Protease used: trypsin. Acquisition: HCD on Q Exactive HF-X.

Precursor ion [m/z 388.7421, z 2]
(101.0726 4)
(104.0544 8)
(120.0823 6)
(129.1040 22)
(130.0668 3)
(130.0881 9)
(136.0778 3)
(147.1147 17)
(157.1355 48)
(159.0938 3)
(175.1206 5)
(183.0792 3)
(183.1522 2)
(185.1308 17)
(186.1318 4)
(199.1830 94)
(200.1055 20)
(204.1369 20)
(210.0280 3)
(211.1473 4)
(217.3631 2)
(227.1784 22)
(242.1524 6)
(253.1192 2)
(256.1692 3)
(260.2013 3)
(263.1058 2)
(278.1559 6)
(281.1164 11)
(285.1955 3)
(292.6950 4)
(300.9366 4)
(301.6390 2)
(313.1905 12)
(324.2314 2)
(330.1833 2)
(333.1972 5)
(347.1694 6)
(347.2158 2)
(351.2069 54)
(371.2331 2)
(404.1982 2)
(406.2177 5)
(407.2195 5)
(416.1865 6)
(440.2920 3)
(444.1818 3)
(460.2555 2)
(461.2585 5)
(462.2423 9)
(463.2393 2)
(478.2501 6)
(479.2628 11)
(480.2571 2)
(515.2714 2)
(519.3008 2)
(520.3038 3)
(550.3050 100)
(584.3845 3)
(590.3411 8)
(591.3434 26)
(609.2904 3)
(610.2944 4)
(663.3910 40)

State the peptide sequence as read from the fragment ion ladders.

The precursor ion at m/z 388.7421 carries charge 2+, so its neutral mass is 775.470 Da.

With water plus a proton (19.018) as the starting point, the y ladder from the C-terminus reads:
y1 147.1147: +128.0969 = K
y2 204.1369: +57.0222 = G
y3 351.2069: +147.0700 = F
y4 479.2628: +128.0559 = Q
y5 550.3050: +71.0422 = A
y6 663.3910: +113.0860 = L/I
From the last y ion to the whole peptide (MH+): 113.09 = L/I

LLAQFGK is the matched peptide, and its calculated mass is 775.459 Da. The mass differences alone cannot distinguish L from I.

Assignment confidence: 0.99
Labelled peaks: {"y5": 550.3050, "a2": 199.1830, "y3": 351.2069, "internal LA-CO": 157.1355, "y6": 663.3910, "y1-H2O": 129.1040, "b2": 227.1784, "internal AQ": 200.1055, "y2": 204.1369, "internal LA": 185.1308, "y1": 147.1147, "internal LAQ": 313.1905, "y4": 479.2628, "y1-NH3": 130.0881, "y4-NH3": 462.2423, "imm F": 120.0823, "y3-H2O": 333.1972, "y4-H2O": 461.2585, "internal LA iso1": 186.1318, "imm Q": 101.0726, "internal AQFG": 404.1982}